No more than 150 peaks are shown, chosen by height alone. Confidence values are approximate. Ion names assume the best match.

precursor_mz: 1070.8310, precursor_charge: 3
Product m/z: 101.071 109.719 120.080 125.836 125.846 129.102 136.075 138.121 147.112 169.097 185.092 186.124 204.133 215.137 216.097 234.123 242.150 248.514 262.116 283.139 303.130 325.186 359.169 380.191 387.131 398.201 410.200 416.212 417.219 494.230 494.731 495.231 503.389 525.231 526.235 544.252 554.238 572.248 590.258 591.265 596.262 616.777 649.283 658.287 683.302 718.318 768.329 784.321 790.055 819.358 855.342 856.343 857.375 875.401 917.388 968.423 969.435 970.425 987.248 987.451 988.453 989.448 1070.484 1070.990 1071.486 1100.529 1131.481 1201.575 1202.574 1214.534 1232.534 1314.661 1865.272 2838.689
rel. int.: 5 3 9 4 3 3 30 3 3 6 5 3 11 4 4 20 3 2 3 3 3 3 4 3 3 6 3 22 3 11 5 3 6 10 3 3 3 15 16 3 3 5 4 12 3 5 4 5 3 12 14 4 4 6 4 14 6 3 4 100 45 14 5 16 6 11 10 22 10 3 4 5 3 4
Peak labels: 147.112 y1, 204.133 y2, 416.212 y4, 590.258 y5, 718.318 y6, 819.358 y7, 987.451 y9, 494.230 y9^2, 1100.529 y10, 1201.575 y11, 1314.661 y12, 262.116 b2, 359.169 b3, 857.375 b8, 129.102 y1-H2O, 186.124 y2-H2O, 398.201 y4-H2O, 572.248 y5-H2O, 970.425 y9-NH3, 768.329 b7-H2O, 234.123 a2, 169.097 PA internal, 185.092 PS internal, 215.137 LT internal, 216.097 SQ internal, 242.150 QL internal, 303.130 SSQ internal, 387.131 C[Propionamide]PD internal, 410.200 PPSQ internal, 525.231 PPSQD internal, 596.262 PPSQDA internal, 101.071 imm(Q), 120.080 imm(F), 136.075 imm(Y), 417.219 y4+i, 494.731 y9^2+i, 495.231 y9^2+2i, 526.235 PPSQD internal+i, 591.265 y5+i, 988.453 y9+i, 989.448 y9+2i, 1202.574 y11+i
Proposed peptide: NFPPSQDASGDLYTTSSQLTLPATQC[Propionamide]PDGK, probability 0.40
Measured neutral mass: 3209.471 Da

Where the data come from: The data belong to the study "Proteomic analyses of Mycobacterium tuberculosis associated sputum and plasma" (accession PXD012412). Organisms in this study: Mycobacterium tuberculosis and Homo sapiens. Recorded for this sample: extract: FASP tryptic digest. Enzyme: trypsin. Precursors were fragmented using HCD; instrument: Q Exactive.